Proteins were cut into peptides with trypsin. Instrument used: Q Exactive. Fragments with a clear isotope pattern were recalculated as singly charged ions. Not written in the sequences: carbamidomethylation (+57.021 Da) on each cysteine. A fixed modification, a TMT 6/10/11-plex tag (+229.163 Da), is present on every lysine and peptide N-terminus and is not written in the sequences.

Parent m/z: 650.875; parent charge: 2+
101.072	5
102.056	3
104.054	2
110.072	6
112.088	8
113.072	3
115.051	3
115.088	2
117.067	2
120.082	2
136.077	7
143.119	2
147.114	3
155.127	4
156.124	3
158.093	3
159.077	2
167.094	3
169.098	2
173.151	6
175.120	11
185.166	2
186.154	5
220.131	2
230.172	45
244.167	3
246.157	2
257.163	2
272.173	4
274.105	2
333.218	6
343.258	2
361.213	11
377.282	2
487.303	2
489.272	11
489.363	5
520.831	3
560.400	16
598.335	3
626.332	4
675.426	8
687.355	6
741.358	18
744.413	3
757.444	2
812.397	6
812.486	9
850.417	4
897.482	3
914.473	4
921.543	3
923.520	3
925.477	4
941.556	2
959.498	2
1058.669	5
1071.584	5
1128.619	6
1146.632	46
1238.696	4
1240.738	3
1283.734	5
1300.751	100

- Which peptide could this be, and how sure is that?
  MQHDALK
Confidence in the match: 99%

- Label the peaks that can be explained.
  489.363  y2
560.400  y3
675.426  y4
812.486  y5
361.213  b1
489.272  b2
626.332  b3
741.358  b4
812.397  b5
925.477  b6
923.520  y6-17
333.218  a1
598.335  a3
897.482  a6
1300.751  prec
101.072  immonium Q
104.054  immonium M
110.072  immonium H
230.172  cleaved tag